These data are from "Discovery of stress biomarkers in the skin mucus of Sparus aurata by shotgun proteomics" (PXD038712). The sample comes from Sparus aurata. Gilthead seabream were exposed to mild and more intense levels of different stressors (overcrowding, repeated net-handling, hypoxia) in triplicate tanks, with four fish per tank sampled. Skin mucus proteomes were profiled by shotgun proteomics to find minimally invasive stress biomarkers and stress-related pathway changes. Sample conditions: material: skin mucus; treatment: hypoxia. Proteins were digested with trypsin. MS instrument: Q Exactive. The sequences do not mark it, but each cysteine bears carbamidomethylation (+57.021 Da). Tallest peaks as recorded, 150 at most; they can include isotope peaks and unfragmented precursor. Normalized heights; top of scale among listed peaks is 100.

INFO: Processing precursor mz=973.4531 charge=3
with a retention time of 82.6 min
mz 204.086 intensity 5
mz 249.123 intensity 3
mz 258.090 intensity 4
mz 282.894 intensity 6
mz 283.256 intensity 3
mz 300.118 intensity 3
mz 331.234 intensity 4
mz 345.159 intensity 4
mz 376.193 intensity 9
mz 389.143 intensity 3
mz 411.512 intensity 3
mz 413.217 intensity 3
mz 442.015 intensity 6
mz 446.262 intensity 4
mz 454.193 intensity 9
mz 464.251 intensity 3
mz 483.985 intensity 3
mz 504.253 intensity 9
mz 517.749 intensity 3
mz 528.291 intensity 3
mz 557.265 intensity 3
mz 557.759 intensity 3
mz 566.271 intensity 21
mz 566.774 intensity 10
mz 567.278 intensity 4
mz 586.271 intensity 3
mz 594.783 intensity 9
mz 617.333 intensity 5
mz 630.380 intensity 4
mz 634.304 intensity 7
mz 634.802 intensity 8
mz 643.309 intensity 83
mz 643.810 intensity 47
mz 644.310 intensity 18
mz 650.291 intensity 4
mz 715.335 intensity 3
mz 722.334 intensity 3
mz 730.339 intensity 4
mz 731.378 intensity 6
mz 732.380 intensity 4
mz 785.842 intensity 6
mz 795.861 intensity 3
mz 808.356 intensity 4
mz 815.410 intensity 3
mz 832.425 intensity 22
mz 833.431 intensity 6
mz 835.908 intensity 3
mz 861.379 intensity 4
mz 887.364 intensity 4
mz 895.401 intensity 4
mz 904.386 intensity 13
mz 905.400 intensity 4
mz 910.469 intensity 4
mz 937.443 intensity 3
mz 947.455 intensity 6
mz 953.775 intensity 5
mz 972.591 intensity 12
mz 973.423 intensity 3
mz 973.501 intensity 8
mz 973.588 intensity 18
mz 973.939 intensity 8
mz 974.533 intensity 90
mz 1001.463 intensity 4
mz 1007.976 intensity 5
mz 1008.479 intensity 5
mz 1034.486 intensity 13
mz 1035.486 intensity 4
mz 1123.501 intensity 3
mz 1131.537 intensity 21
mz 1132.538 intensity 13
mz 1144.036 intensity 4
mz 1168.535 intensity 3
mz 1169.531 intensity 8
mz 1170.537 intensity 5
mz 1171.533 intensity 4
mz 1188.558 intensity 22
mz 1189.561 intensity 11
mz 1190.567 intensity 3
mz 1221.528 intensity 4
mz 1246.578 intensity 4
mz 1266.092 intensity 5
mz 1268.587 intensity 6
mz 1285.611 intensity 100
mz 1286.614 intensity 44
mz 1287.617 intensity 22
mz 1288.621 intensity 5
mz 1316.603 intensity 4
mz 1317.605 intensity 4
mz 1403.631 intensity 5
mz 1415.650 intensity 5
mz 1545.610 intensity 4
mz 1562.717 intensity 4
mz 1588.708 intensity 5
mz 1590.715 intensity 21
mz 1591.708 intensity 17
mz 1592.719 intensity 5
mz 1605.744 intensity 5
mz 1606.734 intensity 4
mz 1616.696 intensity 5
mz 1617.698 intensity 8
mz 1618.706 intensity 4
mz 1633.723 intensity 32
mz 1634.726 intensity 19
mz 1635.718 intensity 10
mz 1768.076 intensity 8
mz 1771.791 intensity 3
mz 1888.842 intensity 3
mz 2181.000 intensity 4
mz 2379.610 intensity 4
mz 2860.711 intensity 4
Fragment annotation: 376.193 is y3; 504.253 is y4; 617.333 is y5; 731.378 is y6; 832.425 is y7; 947.455 is y8; 1034.486 is y9; 517.749 is y9++; 1131.537 is y10; 566.271 is y10++; 1188.558 is y11; 594.783 is y11++; 1285.611 is y12; 643.309 is y12++; 1007.976 is y19++; 1144.036 is y21++; 389.143 is b3; 904.386 is b7; 1169.531 is b10; 1316.603 is b11; 1403.631 is b12; 1633.723 is b14; 557.265 is y10-H2O++; 557.759 is y10-NH3++; 586.271 is y11-NH3++; 1268.587 is y12-NH3; 634.304 is y12-H2O++; 634.802 is y12-NH3++; 887.364 is b7-NH3; 650.291 is b11-NH3++; 1616.696 is b14-NH3; 808.356 is b14-H2O++; 300.118 is int PSD; 413.217 is int PPAF; 454.193 is int PGPSD; 566.774 is y10++ iso1; 567.278 is y10++ iso2; 643.810 is y12++ iso1; 644.310 is y12++ iso2; 732.380 is y6 iso1; 833.431 is y7 iso1; 1008.479 is y19++ iso1; 1035.486 is y9 iso1; 1132.538 is y10 iso1; 1170.537 is b10 iso1; 1171.533 is b10 iso2; 1189.561 is y11 iso1; 1190.567 is y11 iso2; 1286.614 is y12 iso1; 1287.617 is y12 iso2; 1288.621 is y12 iso3; 1317.605 is b11 iso1; 1617.698 is b14-NH3 iso1; 1618.706 is b14-NH3 iso2; 1634.726 is b14 iso1; 1635.718 is b14 iso2
Top candidate: SDWSRDR(cit)PPAFSTEPGPSDTNLQSNR
ID confidence: 80%
Other contenders: SDWSR(cit)DRPPAFSTEPGPSDTNLQSNR [5%]
Protein match: NACHT domain-containing protein (A0A671W261); Observed mass: 2917.337 Da